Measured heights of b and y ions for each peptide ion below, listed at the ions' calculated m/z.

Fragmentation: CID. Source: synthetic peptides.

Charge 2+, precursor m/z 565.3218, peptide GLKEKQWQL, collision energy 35
171.1128 | 0.04 b_2; 260.1605 | 0.09 y_2;
299.2078 | 0.11 b_3; 342.7056 | 0.01 b_6^2;
351.7003 | 0.01 y_5^2; 416.2216 | 0.01 y_6^2;
428.2504 | 0.32 b_4; 435.7452 | 0.09 b_7^2;
446.2398 | 0.15 y_3; 480.2691 | 1.00 y_7^2;
499.7745 | 0.88 b_8^2; 536.8111 | 0.09 y_8^2;
556.3453 | 0.84 b_5; 574.2984 | 0.04 y_4;
684.4039 | 0.27 b_6; 702.3933 | 0.33 y_5;
831.4359 | 0.54 y_6; 870.4832 | 0.34 b_7;
959.5309 | 0.14 y_7; 998.5418 | 0.02 b_8

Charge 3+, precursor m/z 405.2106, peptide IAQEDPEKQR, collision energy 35
175.1190 | 0.01 y_1; 185.1284 | 0.20 b_2;
216.1399 | 0.01 y_3^2; 280.6612 | 0.01 y_4^2;
303.1775 | 0.01 y_2; 313.1870 | 0.03 b_3;
386.7010 | 0.05 y_6^2; 431.2725 | 0.01 y_3;
442.2296 | 0.04 b_4; 451.2223 | 0.01 y_7^2;
456.2271 | 0.01 b_8^2; 520.2563 | 0.01 b_9^2;
550.7702 | 1.00 y_9^2; 557.2566 | 0.08 b_5;
560.3151 | 0.01 y_4; 654.3093 | 0.01 b_6;
657.3679 | 0.02 y_5; 772.3948 | 0.01 y_6;
783.3519 | 0.01 b_7; 901.4374 | 0.01 y_7;
911.4469 | 0.01 b_8

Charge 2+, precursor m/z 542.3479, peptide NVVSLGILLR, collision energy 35
175.1190 | 0.03 y_1; 214.1186 | 0.28 b_2;
286.2000 | 0.01 y_5^2; 288.2030 | 0.20 y_2;
313.1870 | 0.25 b_3; 400.2191 | 0.07 b_4;
401.2871 | 0.18 y_3; 435.7922 | 0.03 y_8^2;
485.3264 | 0.03 y_9^2; 513.3031 | 0.10 b_5;
514.3712 | 0.13 y_4; 570.3246 | 0.05 b_6;
571.3926 | 0.55 y_5; 683.4086 | 0.07 b_7;
684.4767 | 0.12 y_6; 771.5087 | 0.52 y_7;
796.4927 | 0.13 b_8; 870.5771 | 1.00 y_8;
909.5768 | 0.06 b_9; 969.6455 | 0.01 y_9

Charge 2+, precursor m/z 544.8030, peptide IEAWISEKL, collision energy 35
243.1339 | 0.45 b_2; 260.1969 | 0.05 y_2;
295.1814 | 0.01 y_5^2; 314.1711 | 0.13 b_3;
388.2211 | 0.01 y_6^2; 389.2395 | 0.04 y_3;
423.7396 | 0.05 y_7^2; 476.2715 | 0.32 y_4;
479.2556 | 0.30 b_8^2; 488.2609 | 0.10 y_8^2;
500.2504 | 0.23 b_4; 589.3555 | 0.26 y_5;
613.3344 | 0.20 b_5; 700.3665 | 0.02 b_6;
775.4349 | 0.26 y_6; 829.4091 | 0.10 b_7;
846.4720 | 1.00 y_7; 957.5040 | 0.11 b_8;
975.5146 | 0.09 y_8

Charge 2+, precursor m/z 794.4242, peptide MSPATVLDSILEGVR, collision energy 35
274.1874 | 0.02 y_2; 316.1326 | 0.03 b_3;
331.2088 | 0.08 y_3; 387.1697 | 0.05 b_4;
387.2294 | 0.05 y_7^2; 460.2514 | 0.13 y_4;
488.2173 | 0.04 b_5; 501.2849 | 0.06 y_9^2;
573.3355 | 0.16 y_5; 587.2858 | 0.12 b_6;
601.3430 | 0.05 y_11^2; 685.3879 | 1.00 y_13^2;
686.4196 | 0.08 y_6; 700.3698 | 0.10 b_7;
773.4516 | 0.22 y_7; 815.3968 | 0.08 b_8;
888.4785 | 0.24 y_8; 902.4288 | 0.06 b_9;
1001.5626 | 0.43 y_9; 1015.5129 | 0.08 b_10;
1100.6310 | 0.16 y_10; 1128.5969 | 0.09 b_11;
1201.6787 | 0.14 y_11; 1257.6395 | 0.06 b_12;
1272.7158 | 0.02 y_12; 1314.6610 | 0.02 b_13;
1369.7686 | 0.25 y_13; 1413.7294 | 0.16 b_14;
1456.8005 | 0.01 y_14

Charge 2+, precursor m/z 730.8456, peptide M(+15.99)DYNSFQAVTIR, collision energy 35
263.0696 | 0.08 b_2; 288.2030 | 0.11 y_2;
344.2110 | 0.01 y_6^2; 389.2507 | 1.00 y_3;
426.1329 | 0.17 b_3; 461.2613 | 0.01 y_8^2;
488.3191 | 0.22 y_4; 518.2827 | 0.01 y_9^2;
540.1759 | 0.14 b_4; 559.3562 | 0.29 y_5;
599.8144 | 0.03 y_10^2; 627.2079 | 0.12 b_5;
657.3279 | 0.01 y_11^2; 687.4148 | 0.29 y_6;
774.2763 | 0.08 b_6; 834.4832 | 0.23 y_7;
902.3349 | 0.12 b_7; 921.5153 | 0.32 y_8;
973.3720 | 0.12 b_8; 1035.5582 | 0.35 y_9;
1072.4404 | 0.57 b_9; 1173.4882 | 0.09 b_10;
1198.6215 | 0.11 y_10; 1286.5721 | 0.07 b_11;
1313.6484 | 0.01 y_11

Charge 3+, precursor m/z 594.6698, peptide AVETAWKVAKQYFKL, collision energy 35
171.1128 | 0.01 b_2; 204.1363 | 0.01 y_3^2;
260.1969 | 0.01 y_2; 300.1554 | 0.01 b_3;
349.6972 | 0.01 y_5^2; 393.7109 | 0.01 b_7^2;
401.2031 | 0.01 b_4; 407.2653 | 0.01 y_3;
413.7447 | 0.01 y_6^2; 443.2451 | 0.01 b_8^2;
449.2633 | 0.01 y_7^2; 472.2402 | 0.01 b_5;
498.7975 | 0.02 y_8^2; 542.8111 | 0.01 b_10^2;
562.8450 | 0.01 y_9^2; 570.3286 | 0.02 y_4;
606.8404 | 0.01 b_11^2; 655.8846 | 0.09 y_10^2;
658.3195 | 0.01 b_6; 688.3721 | 0.01 b_12^2;
691.4032 | 0.04 y_11^2; 698.3872 | 0.02 y_5;
741.9270 | 0.33 y_12^2; 761.9062 | 0.04 b_13^2;
786.4145 | 0.01 b_7; 806.4483 | 1.00 y_13^2;
825.9537 | 0.13 b_14^2; 826.4822 | 0.13 y_6;
855.9825 | 0.02 y_14^2; 885.4828 | 0.01 b_8;
897.5193 | 0.01 y_7; 956.5200 | 0.02 b_9;
996.5877 | 0.01 y_8; 1084.6150 | 0.01 b_10;
1124.6826 | 0.01 y_9; 1212.6736 | 0.01 b_11;
1310.7620 | 0.01 y_10; 1375.7368 | 0.01 b_12

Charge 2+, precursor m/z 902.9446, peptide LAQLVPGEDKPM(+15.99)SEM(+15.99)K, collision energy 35
294.1482 | 0.01 y_2; 313.1870 | 0.07 b_3;
423.1908 | 0.01 y_3; 426.2711 | 0.10 b_4;
499.2201 | 0.01 y_8^2; 510.2228 | 0.01 y_4;
525.3395 | 0.19 b_5; 526.2928 | 0.04 b_10^2;
592.2521 | 0.01 y_10^2; 622.3923 | 0.01 b_6;
640.7785 | 0.10 y_11^2; 648.3369 | 0.01 b_12^2;
657.2582 | 0.01 y_5; 679.4138 | 0.01 b_7;
690.3127 | 0.06 y_12^2; 691.8528 | 0.01 b_13^2;
746.8547 | 0.02 y_13^2; 754.3110 | 0.07 y_6;
756.3741 | 0.03 b_14^2; 808.4564 | 0.02 b_8;
810.8840 | 0.03 y_14^2; 829.8918 | 0.02 b_15^2;
846.4026 | 0.03 y_15^2; 882.4059 | 0.08 y_7;
923.4833 | 0.01 b_9; 997.4329 | 0.03 y_8;
1051.5782 | 0.01 b_10; 1126.4755 | 0.01 y_9;
1148.6310 | 0.01 b_11; 1183.4969 | 0.02 y_10;
1280.5497 | 1.00 y_11; 1295.6664 | 0.01 b_12;
1379.6182 | 0.05 y_12; 1382.6985 | 0.01 b_13;
1492.7021 | 0.01 y_13; 1511.7410 | 0.02 b_14;
1620.7607 | 0.01 y_14; 1658.7764 | 0.01 b_15

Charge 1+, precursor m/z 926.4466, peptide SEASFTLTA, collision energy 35
288.1190 | 0.05 b_3; 304.1867 | 0.01 y_3;
375.1510 | 0.01 b_4; 405.2344 | 0.05 y_4;
522.2195 | 0.09 b_5; 552.3028 | 0.04 y_5;
623.2672 | 0.18 b_6; 639.3348 | 0.10 y_6;
710.3719 | 0.08 y_7; 736.3512 | 0.88 b_7;
837.3989 | 1.00 b_8; 839.4146 | 0.01 y_8

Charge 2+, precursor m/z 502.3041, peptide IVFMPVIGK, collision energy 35
147.1128 | 0.01 y_1; 204.1343 | 0.01 y_2;
213.1598 | 0.29 b_2; 257.1734 | 0.01 y_5^2;
317.2183 | 0.01 y_3; 322.6936 | 0.01 y_6^2;
360.2282 | 0.05 b_3; 396.2278 | 0.05 y_7^2;
416.2867 | 0.01 y_4; 491.2686 | 0.03 b_4;
513.3395 | 0.08 y_5; 588.3214 | 0.01 b_5;
644.3800 | 0.08 y_6; 687.3898 | 0.01 b_6;
791.4484 | 1.00 y_7; 800.4739 | 0.02 b_7;
857.4954 | 0.01 b_8; 890.5168 | 0.02 y_8

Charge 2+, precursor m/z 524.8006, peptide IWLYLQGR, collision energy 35
175.1190 | 0.01 y_1; 232.1404 | 0.05 y_2;
237.1452 | 0.01 y_4^2; 300.1707 | 0.51 b_2;
360.1990 | 0.10 y_3; 375.2189 | 0.01 y_6^2;
413.2547 | 0.19 b_3; 468.2585 | 0.06 y_7^2;
473.2831 | 0.16 y_4; 576.3181 | 0.07 b_4;
636.3464 | 0.39 y_5; 689.4021 | 0.06 b_5;
749.4304 | 1.00 y_6; 817.4607 | 0.05 b_6;
874.4822 | 0.01 b_7; 935.5098 | 0.03 y_7

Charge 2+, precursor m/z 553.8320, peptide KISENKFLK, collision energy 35
242.1863 | 0.10 b_2; 260.1969 | 0.06 y_2;
268.1837 | 0.01 y_4^2; 325.2052 | 0.01 y_5^2;
329.2183 | 0.02 b_3; 350.7030 | 0.01 b_6^2;
407.2653 | 0.09 y_3; 424.2372 | 0.07 b_7^2;
433.2425 | 0.11 y_7^2; 458.2609 | 0.10 b_4;
480.7793 | 0.12 b_8^2; 489.7846 | 1.00 y_8^2;
535.3602 | 0.18 y_4; 572.3038 | 0.03 b_5;
649.4032 | 0.15 y_5; 700.3988 | 0.11 b_6;
778.4457 | 0.07 y_6; 847.4672 | 0.12 b_7;
865.4778 | 0.92 y_7; 960.5513 | 0.43 b_8;
978.5618 | 0.60 y_8

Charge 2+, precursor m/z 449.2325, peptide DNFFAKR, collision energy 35
175.1190 | 0.15 y_1; 230.0771 | 0.39 b_2;
261.1634 | 0.01 y_4^2; 303.2139 | 0.10 y_2;
334.6976 | 0.39 y_5^2; 362.1767 | 0.01 b_6^2;
374.2510 | 0.43 y_3; 377.1456 | 0.18 b_3;
391.7190 | 1.00 y_6^2; 521.3195 | 0.89 y_4;
524.2140 | 0.04 b_4; 595.2511 | 0.04 b_5;
668.3879 | 0.48 y_5; 723.3461 | 0.01 b_6;
782.4308 | 0.01 y_6

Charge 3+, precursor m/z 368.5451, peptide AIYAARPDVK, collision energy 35
147.1128 | 0.01 y_1; 181.1077 | 0.01 y_3^2;
185.1284 | 0.33 b_2; 246.1812 | 0.29 y_2;
307.6847 | 0.03 y_5^2; 323.6872 | 0.04 b_6^2;
343.2032 | 0.04 y_6^2; 348.1918 | 0.04 b_3;
361.2082 | 0.01 y_3; 372.2136 | 0.01 b_7^2;
378.7218 | 0.11 y_7^2; 419.2289 | 0.02 b_4;
429.7271 | 0.20 b_8^2; 458.2609 | 0.03 y_4;
460.2534 | 1.00 y_8^2; 479.2613 | 0.01 b_9^2;
490.2660 | 0.01 b_5; 516.7955 | 0.04 y_9^2;
614.3621 | 0.01 y_5; 646.3671 | 0.01 b_6;
685.3992 | 0.01 y_6; 756.4363 | 0.01 y_7;
858.4468 | 0.01 b_8